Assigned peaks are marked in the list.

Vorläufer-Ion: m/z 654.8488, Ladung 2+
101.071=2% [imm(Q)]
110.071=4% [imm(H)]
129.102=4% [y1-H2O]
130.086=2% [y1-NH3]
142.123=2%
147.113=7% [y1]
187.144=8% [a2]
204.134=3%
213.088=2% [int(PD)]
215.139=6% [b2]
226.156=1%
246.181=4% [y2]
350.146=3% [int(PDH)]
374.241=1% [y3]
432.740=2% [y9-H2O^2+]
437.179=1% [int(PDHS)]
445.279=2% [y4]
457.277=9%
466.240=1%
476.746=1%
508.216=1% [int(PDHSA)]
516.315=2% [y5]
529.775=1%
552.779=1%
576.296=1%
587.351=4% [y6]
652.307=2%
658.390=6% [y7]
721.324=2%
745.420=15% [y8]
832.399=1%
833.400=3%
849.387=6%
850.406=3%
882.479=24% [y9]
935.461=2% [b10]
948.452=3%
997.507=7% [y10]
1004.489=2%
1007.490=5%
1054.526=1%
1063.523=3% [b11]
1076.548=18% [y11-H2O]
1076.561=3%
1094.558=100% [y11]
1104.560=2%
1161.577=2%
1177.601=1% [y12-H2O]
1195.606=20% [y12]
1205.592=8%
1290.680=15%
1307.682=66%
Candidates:
1. ITPDHSAAAAQVK, very strong, 99%
Elemental formula: C56H93N17O19
Theoretical neutral mass: 1307.6834 Da
Precursor mass error: -0.2 ppm
Explained intensity: 63%
Bond coverage: 12 of 12
Measured neutral mass: 1307.683 Da

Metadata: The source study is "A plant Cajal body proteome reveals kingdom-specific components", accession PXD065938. The sample was taken from Nicotiana benthamiana. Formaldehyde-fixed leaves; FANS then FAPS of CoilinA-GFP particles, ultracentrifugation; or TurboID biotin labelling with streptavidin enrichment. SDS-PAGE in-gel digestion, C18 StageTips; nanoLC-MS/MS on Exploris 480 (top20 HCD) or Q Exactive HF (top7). Experimental condition: material: leaf nuclear fractions and isolated Cajal bodies; extract: fluorescence-activated sorted nuclei and particles, crosslink reversed; method: label-free, Orbitrap Exploris 480, top20 HCD; pooled peak list. Digested with trypsin. Fragment m/z values are singly charged equivalents where a charge could be assigned, and as recorded otherwise.